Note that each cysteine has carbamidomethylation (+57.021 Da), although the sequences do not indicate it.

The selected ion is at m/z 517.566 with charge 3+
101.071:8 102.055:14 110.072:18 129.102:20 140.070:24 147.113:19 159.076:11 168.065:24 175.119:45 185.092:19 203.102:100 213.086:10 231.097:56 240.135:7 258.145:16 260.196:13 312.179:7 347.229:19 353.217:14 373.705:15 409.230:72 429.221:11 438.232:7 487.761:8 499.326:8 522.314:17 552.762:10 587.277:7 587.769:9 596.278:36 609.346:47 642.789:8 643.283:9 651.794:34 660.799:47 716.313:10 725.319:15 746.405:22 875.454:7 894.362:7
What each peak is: a2 (203.102) | y3 (409.230) | b2 (231.097) | y11++ (660.799) | y5 (609.346) | y1 (175.119) | y10++ (596.278) | y11-H2O++ (651.794) | y6 (746.405) | imm(H) (110.072) | y4 (522.314) | y6++ (373.705) | y12++ (725.319) | imm(E) (102.055) | y7-H2O++ (429.221) | b2-H2O (213.086) | y12-H2O++ (716.313) | y9++ (552.762) | y10-NH3++ (587.769) | y7 (875.454) | y7++ (438.232) | y2 (312.179) | y10-H2O++ (587.277)
Putative IDs:
- TEESNDEHSLPHR (confidence 99%)
Intensity explained: 72%; Observed mass: 1549.676 Da

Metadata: Sample species: Marchantia polymorpha. Recorded for this sample: run type: fraction series; material: thallus with rhizoids; pooled conditions: Tak-1, Tak-2, Mpfer-1, Mpmri-1; extract: strong cation exchange fractionation; fraction: SCX fraction 7. The proteins were cleaved with trypsin. Peptides were fragmented with HCD and the spectra were recorded on Q Exactive Plus.